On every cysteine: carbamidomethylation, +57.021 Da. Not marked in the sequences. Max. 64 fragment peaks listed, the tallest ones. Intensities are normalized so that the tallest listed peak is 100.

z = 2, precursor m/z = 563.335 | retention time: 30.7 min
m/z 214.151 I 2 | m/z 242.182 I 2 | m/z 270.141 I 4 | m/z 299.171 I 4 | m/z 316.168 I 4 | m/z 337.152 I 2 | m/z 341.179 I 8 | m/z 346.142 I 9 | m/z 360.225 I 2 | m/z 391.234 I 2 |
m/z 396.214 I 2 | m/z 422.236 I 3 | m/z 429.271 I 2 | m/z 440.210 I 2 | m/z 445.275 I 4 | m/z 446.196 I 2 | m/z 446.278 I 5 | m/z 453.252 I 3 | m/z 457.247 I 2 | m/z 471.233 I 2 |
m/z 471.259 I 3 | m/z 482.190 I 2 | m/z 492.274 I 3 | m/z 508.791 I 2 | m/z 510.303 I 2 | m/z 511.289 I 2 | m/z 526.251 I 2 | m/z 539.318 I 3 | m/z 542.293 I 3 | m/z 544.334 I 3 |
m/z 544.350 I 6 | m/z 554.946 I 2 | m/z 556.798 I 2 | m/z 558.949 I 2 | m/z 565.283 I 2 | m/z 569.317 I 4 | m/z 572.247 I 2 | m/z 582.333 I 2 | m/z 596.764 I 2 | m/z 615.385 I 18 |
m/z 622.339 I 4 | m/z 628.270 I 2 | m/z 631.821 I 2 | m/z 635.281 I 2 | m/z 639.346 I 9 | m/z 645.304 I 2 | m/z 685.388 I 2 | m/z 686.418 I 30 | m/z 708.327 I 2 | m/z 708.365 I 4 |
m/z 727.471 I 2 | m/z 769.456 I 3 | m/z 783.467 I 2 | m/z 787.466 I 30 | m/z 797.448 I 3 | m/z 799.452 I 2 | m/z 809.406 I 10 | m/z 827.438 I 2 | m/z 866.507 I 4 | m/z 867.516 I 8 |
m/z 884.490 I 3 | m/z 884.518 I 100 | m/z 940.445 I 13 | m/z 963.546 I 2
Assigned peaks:
mz,ion
445.28,y4+
544.35,y5+
615.39,y6+
686.42,y7+
787.47,y8+
884.52,y9+
511.29,b6+
582.33,b7+
769.46,y8-H2O+
866.51,y9-H2O+
422.24,b5-H2O+
214.15,a3+
299.17,int AVQ
341.18,int PTAA
Putative IDs:
- AGLPTAAVQAVK	high, 99%
Mods: none | Formula: C50H88N14O15 | Intensity explained: 57% | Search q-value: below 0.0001 | Protein: Gamma-glutamyl phosphate reductase (proA, Q9A2X6) | Residues: 165-176 | Species: Caulobacter vibrioides | Precursor neutral mass: 1124.655 Da
Probable second peptide in the scan: AIMTTDTFPK/2 at m/z 562.79, with b3+ 316.17, y3+ 391.23, y7+ 809.41, y8+ 940.45

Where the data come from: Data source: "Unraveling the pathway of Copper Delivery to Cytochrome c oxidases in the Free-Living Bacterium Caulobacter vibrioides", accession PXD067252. The specimen is from Caulobacter vibrioides NA1000. The digestion used trypsin. The instrument in this experiment was timsTOF Pro.